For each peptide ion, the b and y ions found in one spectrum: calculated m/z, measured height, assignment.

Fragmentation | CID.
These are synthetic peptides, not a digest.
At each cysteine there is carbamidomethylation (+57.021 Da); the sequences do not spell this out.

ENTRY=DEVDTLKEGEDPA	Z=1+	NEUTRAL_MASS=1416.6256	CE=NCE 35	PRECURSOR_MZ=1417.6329
M/Z	Abund	Annotation
560.220	0.02	b5
673.304	0.05	b6
745.336	0.04	y7
858.420	0.01	y8
930.441	0.12	b8
959.468	0.06	y9
987.463	0.05	b9
1074.495	0.01	y10
1116.505	0.12	b10
1173.563	0.02	y11
1231.532	1.00	b11
1302.606	0.06	y12

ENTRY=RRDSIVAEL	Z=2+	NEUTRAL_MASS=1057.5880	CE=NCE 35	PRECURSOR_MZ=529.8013
M/Z	Abund	Annotation
258.138	0.04	b4++
313.210	0.09	b2
314.680	0.13	b5++
332.182	0.04	y3
364.214	0.21	b6++
399.733	0.38	b7++
428.236	0.19	b3
431.250	0.04	y4
464.254	1.00	b8++
515.268	0.04	b4
631.366	0.04	y6
798.458	0.04	b7

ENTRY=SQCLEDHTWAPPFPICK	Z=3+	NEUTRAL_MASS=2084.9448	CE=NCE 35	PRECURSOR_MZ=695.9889
M/Z	Abund	Annotation
216.098	0.03	b2
307.143	0.03	y2
376.129	0.02	b3
381.204	0.06	y6++
429.731	1.00	y7++
465.249	0.10	y8++
486.198	0.02	b8++
489.213	0.01	b4
517.280	0.11	y4
558.289	0.03	y9++
579.238	0.15	b9++
608.813	0.01	y10++
614.756	0.41	b10++
618.255	0.03	b5
663.283	0.15	b11++
664.349	0.06	y5
677.342	0.09	y11++
734.856	0.02	y12++
761.401	0.31	y6
785.343	0.08	b13++
799.377	0.06	y13++
833.870	0.02	b14++
855.919	0.13	y14++
858.454	0.64	y7
870.341	0.01	b7
890.412	0.03	b15++
929.491	0.16	y8
935.934	0.56	y15++
970.427	0.04	b16++
971.389	0.05	b8
1115.571	0.02	y9
1157.468	0.10	b9
1228.505	0.50	b10

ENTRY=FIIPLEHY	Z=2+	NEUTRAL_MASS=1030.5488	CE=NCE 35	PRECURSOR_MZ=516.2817
M/Z	Abund	Annotation
261.160	0.55	b2
319.140	0.02	y2
329.663	0.09	y5++
374.244	0.28	b3
386.205	0.10	y6++
425.745	0.02	b7++
658.320	1.00	y5
771.404	0.51	y6
850.482	0.01	b7